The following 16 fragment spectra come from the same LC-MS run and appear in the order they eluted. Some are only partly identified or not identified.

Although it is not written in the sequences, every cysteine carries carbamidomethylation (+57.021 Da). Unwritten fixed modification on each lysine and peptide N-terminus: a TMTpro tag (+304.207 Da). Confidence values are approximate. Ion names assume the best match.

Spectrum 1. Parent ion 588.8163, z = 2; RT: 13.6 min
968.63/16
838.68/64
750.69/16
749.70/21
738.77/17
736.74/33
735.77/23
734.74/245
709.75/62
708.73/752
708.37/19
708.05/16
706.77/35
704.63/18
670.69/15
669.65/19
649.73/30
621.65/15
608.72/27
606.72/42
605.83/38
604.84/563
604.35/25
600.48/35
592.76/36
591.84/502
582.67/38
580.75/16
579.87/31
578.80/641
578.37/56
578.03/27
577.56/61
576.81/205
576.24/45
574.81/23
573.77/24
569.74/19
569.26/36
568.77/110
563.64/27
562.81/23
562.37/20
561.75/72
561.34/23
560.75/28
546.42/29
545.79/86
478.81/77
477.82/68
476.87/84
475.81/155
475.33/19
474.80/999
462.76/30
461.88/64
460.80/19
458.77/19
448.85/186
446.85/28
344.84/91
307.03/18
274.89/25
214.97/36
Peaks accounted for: none made
Proposed peptide: unidentified
Neutral mass: 1175.618 Da

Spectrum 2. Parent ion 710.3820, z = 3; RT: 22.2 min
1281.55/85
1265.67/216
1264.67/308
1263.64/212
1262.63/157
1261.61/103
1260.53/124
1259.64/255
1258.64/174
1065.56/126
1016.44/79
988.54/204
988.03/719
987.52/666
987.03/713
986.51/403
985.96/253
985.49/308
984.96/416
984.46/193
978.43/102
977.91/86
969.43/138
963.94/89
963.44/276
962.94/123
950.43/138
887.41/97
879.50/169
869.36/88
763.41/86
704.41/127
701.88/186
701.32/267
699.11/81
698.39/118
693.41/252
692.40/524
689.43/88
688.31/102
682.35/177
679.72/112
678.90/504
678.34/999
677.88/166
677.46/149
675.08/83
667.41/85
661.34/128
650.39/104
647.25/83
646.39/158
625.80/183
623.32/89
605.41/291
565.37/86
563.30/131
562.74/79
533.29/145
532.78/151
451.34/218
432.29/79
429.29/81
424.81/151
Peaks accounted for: {"424.81": "y5++", "451.34": "y1", "532.78": "y7++", "605.41": "y3", "625.80": "y9++", "869.36": "y14++", "879.50": "b6", "1065.56": "b8", "1281.55": "b10"}
Proposed peptide: SLGSTEGESESRPGK (probable, 90%)
Species: Homo sapiens
Neutral mass: 2128.124 Da
Order not fixed by the main ion series: L2-E6, G7-E8, S9-E10, S11-R12, P13-G14

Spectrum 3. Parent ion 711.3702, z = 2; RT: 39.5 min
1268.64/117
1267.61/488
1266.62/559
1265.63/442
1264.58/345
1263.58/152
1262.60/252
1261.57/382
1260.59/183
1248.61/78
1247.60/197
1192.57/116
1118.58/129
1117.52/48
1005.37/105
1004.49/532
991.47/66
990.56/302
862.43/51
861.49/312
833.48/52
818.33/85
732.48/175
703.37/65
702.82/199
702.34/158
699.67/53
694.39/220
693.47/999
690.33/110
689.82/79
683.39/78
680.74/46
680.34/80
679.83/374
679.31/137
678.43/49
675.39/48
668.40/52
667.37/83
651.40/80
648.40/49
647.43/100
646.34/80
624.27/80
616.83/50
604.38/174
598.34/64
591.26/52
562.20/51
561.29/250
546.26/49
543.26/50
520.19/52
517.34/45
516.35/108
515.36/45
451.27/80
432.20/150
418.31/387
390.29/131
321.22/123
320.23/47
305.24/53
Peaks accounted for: {"390.29": "a1", "418.31": "b1", "432.20": "y3", "543.26": "y4-H2O", "561.29": "y4", "562.20": "y4 iso1", "604.38": "b2", "690.33": "y5", "702.34": "prec-H2O++", "732.48": "b3", "818.33": "y6", "833.48": "a4", "861.49": "b4", "862.43": "b4 iso1", "990.56": "b5", "991.47": "b5 iso1", "1004.49": "y7", "1005.37": "y7 iso1", "1118.58": "b6", "1247.60": "b7", "1248.61": "b7 iso1"}
Proposed peptide: LWQEEQER (secure, 99%)
Species: Homo sapiens
Neutral mass: 1420.726 Da
Order not fixed by the main ion series: none

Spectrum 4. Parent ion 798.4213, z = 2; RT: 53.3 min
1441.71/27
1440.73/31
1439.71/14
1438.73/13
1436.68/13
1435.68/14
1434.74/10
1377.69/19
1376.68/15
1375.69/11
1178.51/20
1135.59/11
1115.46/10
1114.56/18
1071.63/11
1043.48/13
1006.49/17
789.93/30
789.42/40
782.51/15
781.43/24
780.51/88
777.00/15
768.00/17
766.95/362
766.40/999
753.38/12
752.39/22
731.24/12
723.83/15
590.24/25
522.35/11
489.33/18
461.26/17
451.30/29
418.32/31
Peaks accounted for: {"418.32": "b1", "590.24": "y5", "789.42": "prec-H2O++", "1006.49": "b6", "1135.59": "b7", "1178.51": "y10"}
Proposed peptide: LAM(+15.99)QLEEQASR (probable, 90%)
Species: Homo sapiens
Neutral mass: 1594.828 Da
Order not fixed by the main ion series: A2-E6, Q8-R11

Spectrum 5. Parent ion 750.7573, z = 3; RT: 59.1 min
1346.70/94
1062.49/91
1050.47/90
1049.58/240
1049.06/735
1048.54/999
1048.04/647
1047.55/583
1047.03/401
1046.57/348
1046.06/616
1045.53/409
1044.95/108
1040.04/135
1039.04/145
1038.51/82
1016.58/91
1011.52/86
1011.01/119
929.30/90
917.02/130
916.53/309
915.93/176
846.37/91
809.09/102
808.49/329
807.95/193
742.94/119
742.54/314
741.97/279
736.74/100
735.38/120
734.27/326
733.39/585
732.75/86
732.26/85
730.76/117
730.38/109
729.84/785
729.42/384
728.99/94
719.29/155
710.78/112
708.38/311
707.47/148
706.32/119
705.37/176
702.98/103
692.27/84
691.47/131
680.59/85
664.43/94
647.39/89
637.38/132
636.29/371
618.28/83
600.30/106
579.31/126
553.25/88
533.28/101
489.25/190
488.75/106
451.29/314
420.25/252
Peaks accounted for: {"420.25": "b1", "489.25": "b2-H2O or y6++", "553.25": "y7++", "618.28": "b3-H2O or y8++", "636.29": "b3", "637.38": "b3 iso1", "647.39": "y3-NH3", "664.43": "y3", "702.98": "y10++", "705.37": "a4", "733.39": "b4", "734.27": "b4 iso1", "807.95": "y12++", "846.37": "b5", "915.93": "y14++", "1016.58": "b7", "1039.04": "b14++"}
Proposed peptide: DSEPLGIEEAQIGKR (probable, 90%)
Species: Homo sapiens
Neutral mass: 2249.250 Da
Order not fixed by the main ion series: S2-E3, G6-I7, E9-I12, G13-K14

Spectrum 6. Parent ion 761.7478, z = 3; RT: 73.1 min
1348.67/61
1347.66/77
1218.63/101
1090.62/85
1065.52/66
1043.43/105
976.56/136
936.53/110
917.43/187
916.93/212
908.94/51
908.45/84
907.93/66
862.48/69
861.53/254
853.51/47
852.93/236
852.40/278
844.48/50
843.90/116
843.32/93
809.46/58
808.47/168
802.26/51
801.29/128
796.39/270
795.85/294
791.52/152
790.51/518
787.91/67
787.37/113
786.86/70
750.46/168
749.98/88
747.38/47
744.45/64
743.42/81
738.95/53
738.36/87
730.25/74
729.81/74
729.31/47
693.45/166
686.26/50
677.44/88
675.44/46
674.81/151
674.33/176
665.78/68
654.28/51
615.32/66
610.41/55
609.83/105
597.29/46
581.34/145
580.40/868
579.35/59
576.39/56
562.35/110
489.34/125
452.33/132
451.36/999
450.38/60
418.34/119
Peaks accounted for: {"418.34": "b1", "451.36": "y1", "452.33": "y1 iso1", "489.34": "b2", "562.35": "y2-H2O", "576.39": "b3", "580.40": "y2", "581.34": "y2 iso1", "597.29": "y7++", "609.83": "b9++", "654.28": "y8++", "674.33": "b10++", "677.44": "b4", "693.45": "y3", "738.36": "b11++ or y10-H2O++", "747.38": "y10++", "786.86": "b12-H2O++", "790.51": "b5", "791.52": "b5 iso1", "795.85": "b12++", "808.47": "y4", "809.46": "y4 iso1", "852.40": "b13++", "861.53": "b6", "862.48": "b6 iso1", "907.93": "b14-H2O++", "916.93": "b14++", "936.53": "y5", "976.56": "b7", "1065.52": "y6", "1090.62": "b8", "1218.63": "b9", "1347.66": "b10", "1348.67": "b10 iso1"}
Proposed peptide: LASTIADNQEQDLEK (secure, 99%)
Species: Homo sapiens
Neutral mass: 2282.222 Da
Order not fixed by the main ion series: none

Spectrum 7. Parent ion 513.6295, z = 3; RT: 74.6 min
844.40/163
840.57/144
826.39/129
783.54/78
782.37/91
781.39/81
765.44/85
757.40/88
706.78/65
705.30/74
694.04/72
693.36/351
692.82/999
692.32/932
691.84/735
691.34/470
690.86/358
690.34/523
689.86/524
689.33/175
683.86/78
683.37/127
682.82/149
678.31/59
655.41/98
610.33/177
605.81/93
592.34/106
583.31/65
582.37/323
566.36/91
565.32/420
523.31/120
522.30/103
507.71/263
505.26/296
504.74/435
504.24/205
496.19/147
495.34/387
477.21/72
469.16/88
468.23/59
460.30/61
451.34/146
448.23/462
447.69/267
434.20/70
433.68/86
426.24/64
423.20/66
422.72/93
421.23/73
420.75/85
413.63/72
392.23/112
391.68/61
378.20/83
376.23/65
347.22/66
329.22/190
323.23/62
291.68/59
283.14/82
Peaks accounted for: {"291.68": "y5++", "329.22": "y3", "376.23": "b1", "392.23": "y7++", "422.72": "b5++", "468.23": "y4-NH3", "495.34": "a2", "505.26": "b2-H2O", "507.71": "prec-H2O+++", "523.31": "b2", "592.34": "b3-H2O", "605.81": "b8++", "610.33": "b3", "682.82": "b10++", "757.40": "b4", "782.37": "y7", "844.40": "b5"}
Proposed peptide: AFSFSLPRPGR (secure, 99%)
Species: Homo sapiens
Neutral mass: 1537.867 Da
Order not fixed by the main ion series: P7-R8, P9-G10

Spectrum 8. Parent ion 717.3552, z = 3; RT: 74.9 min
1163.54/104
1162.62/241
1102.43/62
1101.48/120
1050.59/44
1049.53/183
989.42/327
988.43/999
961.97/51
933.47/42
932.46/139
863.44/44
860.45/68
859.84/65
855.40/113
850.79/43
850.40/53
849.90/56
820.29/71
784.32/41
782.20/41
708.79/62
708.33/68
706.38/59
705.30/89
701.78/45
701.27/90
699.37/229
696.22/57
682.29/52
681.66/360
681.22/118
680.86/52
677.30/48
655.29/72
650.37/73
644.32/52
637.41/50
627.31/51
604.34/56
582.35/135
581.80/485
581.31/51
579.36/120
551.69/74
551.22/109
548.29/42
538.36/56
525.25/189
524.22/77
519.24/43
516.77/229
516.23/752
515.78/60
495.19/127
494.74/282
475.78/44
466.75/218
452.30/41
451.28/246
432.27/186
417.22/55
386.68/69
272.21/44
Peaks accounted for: {"272.21": "y2", "432.27": "y3", "494.74": "y9++", "519.24": "y4", "525.25": "b7++", "551.22": "y10++", "581.80": "b8++", "604.34": "b3", "644.32": "y12++", "705.30": "y6", "820.29": "y7", "863.44": "b5", "932.46": "b6-H2O", "933.47": "b6-H2O iso1", "988.43": "y9 or b16++", "1049.53": "b7", "1050.59": "b7 iso1", "1101.48": "y10", "1102.43": "y10 iso1", "1162.62": "b8", "1163.54": "b8 iso1"}
Proposed peptide: LADCVSVLPADGESCPR (secure, 99%)
Species: Homo sapiens
Neutral mass: 2149.044 Da
Order not fixed by the main ion series: L1-D3, C4-V5, S6-V7, P9-A10, G12-E13, P16-R17

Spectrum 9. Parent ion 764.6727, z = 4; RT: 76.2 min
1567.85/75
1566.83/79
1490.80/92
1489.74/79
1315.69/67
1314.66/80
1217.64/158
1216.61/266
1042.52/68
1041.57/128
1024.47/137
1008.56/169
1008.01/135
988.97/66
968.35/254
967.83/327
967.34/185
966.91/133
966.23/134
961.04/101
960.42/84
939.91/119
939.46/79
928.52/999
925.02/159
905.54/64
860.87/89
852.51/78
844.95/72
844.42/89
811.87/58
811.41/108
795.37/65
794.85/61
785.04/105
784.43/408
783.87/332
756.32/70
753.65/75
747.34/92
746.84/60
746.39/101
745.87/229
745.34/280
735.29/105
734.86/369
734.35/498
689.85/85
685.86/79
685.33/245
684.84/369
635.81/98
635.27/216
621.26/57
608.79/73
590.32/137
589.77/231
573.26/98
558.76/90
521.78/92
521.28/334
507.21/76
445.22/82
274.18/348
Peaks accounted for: {"274.18": "y2", "521.28": "b7++", "589.77": "y7++", "635.27": "b9++", "684.84": "b10++", "734.35": "b11++", "745.34": "y10++", "784.43": "b12++", "795.37": "y11++", "844.42": "y12++", "928.52": "b20+++", "939.91": "b15++", "988.97": "b16++", "1008.56": "y15++", "1024.47": "b7-NH3", "1041.57": "b7", "1042.52": "b7 iso1", "1489.74": "y10", "1490.80": "y10 iso1", "1566.83": "b12", "1567.85": "b12 iso1"}
Proposed peptide: RPEGPAEPMVVVPVDVEKEDVR (probable, 90%)
Species: Homo sapiens
Neutral mass: 3054.662 Da
Order not fixed by the main ion series: R1-E7, P8-M9, P13-D15, E17-D20, V21-R22

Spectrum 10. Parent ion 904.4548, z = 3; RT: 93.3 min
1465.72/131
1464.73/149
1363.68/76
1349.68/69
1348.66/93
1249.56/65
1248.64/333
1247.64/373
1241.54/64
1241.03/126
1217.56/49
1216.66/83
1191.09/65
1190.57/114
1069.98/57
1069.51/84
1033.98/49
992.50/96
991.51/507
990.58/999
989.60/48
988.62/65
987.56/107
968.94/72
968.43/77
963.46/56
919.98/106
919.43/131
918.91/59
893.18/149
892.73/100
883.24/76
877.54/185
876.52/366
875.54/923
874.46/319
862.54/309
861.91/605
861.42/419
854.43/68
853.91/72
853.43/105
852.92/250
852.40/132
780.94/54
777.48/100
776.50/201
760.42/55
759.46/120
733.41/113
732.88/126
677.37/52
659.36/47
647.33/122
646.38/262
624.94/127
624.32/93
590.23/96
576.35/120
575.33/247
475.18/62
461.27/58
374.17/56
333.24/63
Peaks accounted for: {"333.24": "y3", "461.27": "y4", "575.33": "y5", "624.32": "y11++", "646.38": "y6", "647.33": "y6 iso1", "659.36": "b4-H2O", "677.37": "b4", "732.88": "b11++", "759.46": "y7", "760.42": "y7 iso1", "776.50": "b5", "777.48": "b5 iso1", "852.40": "y15-H2O++", "861.91": "y15++", "874.46": "y8", "875.54": "b6", "876.52": "b6 iso1", "918.91": "y16++", "987.56": "y9", "988.62": "y9 iso1", "990.58": "b7", "991.51": "b7 iso1", "1069.51": "b17++ or b8-H2O", "1190.57": "b19++", "1216.66": "b9", "1217.56": "b9 iso1", "1241.03": "b20++", "1247.64": "y11", "1248.64": "y11 iso1", "1348.66": "y12", "1349.68": "y12 iso1", "1363.68": "b10", "1464.73": "b11", "1465.72": "b11 iso1"}
Proposed peptide: AAETVVDPEM(+15.99)TPYLDIANQTGR (secure, 99%)
Species: Homo sapiens
Neutral mass: 2710.343 Da
Order not fixed by the main ion series: A1-T4, P8-E9, P12-Y13, G21-R22

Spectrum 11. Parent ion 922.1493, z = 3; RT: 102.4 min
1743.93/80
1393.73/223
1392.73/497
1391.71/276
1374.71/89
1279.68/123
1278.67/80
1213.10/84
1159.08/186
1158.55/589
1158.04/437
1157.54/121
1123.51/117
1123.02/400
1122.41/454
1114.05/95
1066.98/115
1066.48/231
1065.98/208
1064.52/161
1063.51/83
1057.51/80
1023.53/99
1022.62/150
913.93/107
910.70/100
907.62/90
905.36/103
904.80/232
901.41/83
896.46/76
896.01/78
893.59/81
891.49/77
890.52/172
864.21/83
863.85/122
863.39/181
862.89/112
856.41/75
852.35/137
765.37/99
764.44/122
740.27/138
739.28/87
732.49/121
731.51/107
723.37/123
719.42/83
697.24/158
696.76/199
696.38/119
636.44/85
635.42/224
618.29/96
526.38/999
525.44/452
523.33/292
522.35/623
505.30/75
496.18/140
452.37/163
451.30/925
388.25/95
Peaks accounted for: {"451.30": "y1", "452.37": "y1 iso1", "505.30": "b2", "522.35": "y2", "523.33": "y2 iso1", "618.29": "b3", "635.42": "y3", "636.44": "y3 iso1", "696.76": "b10++", "719.42": "b4", "740.27": "b11++", "764.44": "y4", "862.89": "b13-H2O++", "893.59": "y5", "1022.62": "y6", "1063.51": "b7", "1122.41": "b17++", "1158.04": "b18++", "1278.67": "b9", "1374.71": "b10-NH3", "1391.71": "b10"}
Proposed peptide: AELTSQESQISTYEEELAK (secure, 99%)
Species: Homo sapiens
Neutral mass: 2763.426 Da
Order not fixed by the main ion series: A1-E2, S5-E7, S8-Q9, T12-Y13

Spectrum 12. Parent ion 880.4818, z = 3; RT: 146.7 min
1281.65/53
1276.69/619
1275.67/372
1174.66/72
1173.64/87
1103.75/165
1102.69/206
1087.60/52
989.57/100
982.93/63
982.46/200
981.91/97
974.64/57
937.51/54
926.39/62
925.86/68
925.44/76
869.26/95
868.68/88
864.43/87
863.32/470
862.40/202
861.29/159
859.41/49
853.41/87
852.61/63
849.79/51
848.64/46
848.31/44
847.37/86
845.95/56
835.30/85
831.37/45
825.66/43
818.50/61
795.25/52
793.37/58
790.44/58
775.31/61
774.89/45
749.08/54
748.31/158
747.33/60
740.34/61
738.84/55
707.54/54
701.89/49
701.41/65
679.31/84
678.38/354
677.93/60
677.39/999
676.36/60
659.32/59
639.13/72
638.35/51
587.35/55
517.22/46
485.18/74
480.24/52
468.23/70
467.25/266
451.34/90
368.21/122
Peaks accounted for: {"451.34": "y1", "677.39": "y3", "701.41": "b10++", "774.89": "b11++", "790.44": "y4", "925.44": "b14++", "982.46": "b15++", "989.57": "b6", "1102.69": "b7", "1173.64": "b8", "1174.66": "b8 iso1"}
Proposed peptide: EDTLLLIAEVM(+15.99)GEDIPEK (probable, 90%)
Species: Homo sapiens
Neutral mass: 2638.424 Da
Order not fixed by the main ion series: E1-L6, E9-V10, G12-D14, P16-E17

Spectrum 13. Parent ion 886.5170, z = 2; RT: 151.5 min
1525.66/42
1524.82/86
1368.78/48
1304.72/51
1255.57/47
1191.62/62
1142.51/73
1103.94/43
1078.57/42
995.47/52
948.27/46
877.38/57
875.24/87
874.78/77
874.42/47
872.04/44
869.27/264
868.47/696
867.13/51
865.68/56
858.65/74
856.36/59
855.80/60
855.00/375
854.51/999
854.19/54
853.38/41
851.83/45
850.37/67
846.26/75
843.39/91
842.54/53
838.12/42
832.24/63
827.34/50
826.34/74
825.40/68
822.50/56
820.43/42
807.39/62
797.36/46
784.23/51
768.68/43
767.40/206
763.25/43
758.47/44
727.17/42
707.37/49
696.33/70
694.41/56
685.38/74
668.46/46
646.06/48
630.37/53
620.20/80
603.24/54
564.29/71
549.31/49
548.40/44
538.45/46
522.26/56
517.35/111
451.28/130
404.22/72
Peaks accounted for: {"404.22": "b1", "451.28": "y1", "517.35": "b2", "538.45": "y2", "630.37": "b3", "685.38": "y3", "995.47": "y5", "1142.51": "y6", "1255.57": "y7", "1368.78": "y8"}
Proposed peptide: VLIM(+15.99)YFFSK (probable, 90%)
Species: Homo sapiens
Neutral mass: 1771.019 Da
Order not fixed by the main ion series: Y5-F6

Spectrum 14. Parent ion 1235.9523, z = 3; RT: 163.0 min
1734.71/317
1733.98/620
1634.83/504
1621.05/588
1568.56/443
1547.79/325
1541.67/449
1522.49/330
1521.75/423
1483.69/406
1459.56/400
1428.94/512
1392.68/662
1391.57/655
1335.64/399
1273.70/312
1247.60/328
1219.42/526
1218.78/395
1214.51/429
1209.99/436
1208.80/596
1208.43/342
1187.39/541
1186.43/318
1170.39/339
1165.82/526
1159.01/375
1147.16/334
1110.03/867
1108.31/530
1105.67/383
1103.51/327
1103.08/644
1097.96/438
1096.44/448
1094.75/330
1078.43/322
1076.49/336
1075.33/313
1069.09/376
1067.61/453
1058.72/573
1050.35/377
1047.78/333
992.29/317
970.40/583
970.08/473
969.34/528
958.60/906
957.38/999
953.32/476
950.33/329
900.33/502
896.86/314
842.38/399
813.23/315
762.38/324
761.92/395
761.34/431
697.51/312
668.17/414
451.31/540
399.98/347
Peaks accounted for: {"451.31": "y1", "842.38": "y4", "957.38": "y5", "992.29": "b7", "1159.01": "b21++", "1186.43": "y19++", "1335.64": "b10", "1392.68": "b11"}
Proposed peptide: DSVSGELTLEGGALVLADQGVCCIDEFDK (uncertain, 60%) or another sequence or form (uncertain, 40%)
Neutral mass: 3704.835 Da

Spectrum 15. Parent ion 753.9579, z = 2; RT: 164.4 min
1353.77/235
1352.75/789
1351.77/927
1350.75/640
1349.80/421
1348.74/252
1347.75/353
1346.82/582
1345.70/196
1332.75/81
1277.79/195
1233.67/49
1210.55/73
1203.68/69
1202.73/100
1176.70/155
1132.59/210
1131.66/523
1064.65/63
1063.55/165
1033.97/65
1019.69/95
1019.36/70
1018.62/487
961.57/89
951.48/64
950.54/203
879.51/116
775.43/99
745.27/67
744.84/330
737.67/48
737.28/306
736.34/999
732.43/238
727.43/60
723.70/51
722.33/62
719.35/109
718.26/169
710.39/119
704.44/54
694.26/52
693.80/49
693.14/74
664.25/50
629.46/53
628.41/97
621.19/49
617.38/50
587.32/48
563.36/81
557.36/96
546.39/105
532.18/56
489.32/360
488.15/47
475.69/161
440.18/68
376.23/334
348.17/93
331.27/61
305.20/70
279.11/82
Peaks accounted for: {"279.11": "y5++", "331.27": "y3", "348.17": "a1", "376.23": "b1", "489.32": "b2", "546.39": "b3", "557.36": "y5", "628.41": "y6", "704.44": "a4", "732.43": "b4", "744.84": "prec-H2O++", "775.43": "y7", "879.51": "b5", "950.54": "b6", "951.48": "b6 iso1", "961.57": "y8", "1018.62": "y9", "1063.55": "b7", "1064.65": "b7 iso1", "1131.66": "y10", "1132.59": "y10 iso1", "1176.70": "b8", "1233.67": "b9", "1332.75": "b10"}
Proposed peptide: ALGWFALLGVR (secure, 99%)
Species: Homo sapiens
Neutral mass: 1505.901 Da
Order not fixed by the main ion series: none

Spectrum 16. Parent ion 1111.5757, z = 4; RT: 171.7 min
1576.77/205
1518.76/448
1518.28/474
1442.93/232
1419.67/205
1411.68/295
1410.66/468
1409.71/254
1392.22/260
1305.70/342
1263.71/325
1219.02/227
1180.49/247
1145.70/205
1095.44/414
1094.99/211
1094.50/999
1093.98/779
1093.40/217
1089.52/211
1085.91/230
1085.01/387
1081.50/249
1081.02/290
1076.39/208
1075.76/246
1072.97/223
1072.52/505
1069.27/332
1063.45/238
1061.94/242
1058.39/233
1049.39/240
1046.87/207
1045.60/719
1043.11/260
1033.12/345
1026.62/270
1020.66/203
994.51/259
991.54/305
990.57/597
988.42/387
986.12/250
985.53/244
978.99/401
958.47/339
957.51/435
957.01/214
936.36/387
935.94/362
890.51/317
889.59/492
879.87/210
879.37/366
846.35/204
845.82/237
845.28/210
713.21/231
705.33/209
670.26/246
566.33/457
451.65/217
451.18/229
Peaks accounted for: {"451.18": "y1", "670.26": "b3", "889.59": "y5", "890.51": "y5 iso1", "990.57": "y6", "991.54": "y6 iso1", "1026.62": "b6", "1089.52": "y7 or b17++", "1219.02": "b19++", "1263.71": "y9", "1409.71": "b10", "1518.28": "y25++", "1576.77": "y12-H2O"}
Proposed peptide: SYDDQLAQIAPETVPEDFILGIEDDTSSVTPVELK (uncertain, 60%) or another sequence or form (uncertain, 40%)
Neutral mass: 4442.274 Da

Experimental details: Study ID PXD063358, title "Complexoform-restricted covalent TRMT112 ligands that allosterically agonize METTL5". The sample was sourced from Homo sapiens. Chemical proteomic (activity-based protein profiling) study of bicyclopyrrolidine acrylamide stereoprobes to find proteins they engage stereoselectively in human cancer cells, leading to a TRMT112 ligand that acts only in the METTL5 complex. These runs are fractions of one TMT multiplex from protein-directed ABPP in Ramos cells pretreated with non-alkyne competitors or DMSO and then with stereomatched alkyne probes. Sample conditions: strain: Ramos; material: cells; extract: streptavidin enrichment of probe-labelled proteins (protein-directed ABPP); method: TMT multiplex, MS3, Orbitrap; multiplexed conditions: DMSO or competitors FWG-1A, FWG-1B, FWG-2A, FWG-2B (50 µM, 3 h) followed by alkyne probes FWG-3A, FWG-3B, FWG-4A, FWG-4B (10 µM, 1 h); fraction: 05. Protein digestion was performed with trypsin. The data were collected using CID fragmentation. The fragment scans are low resolution (about ±0.5 m/z).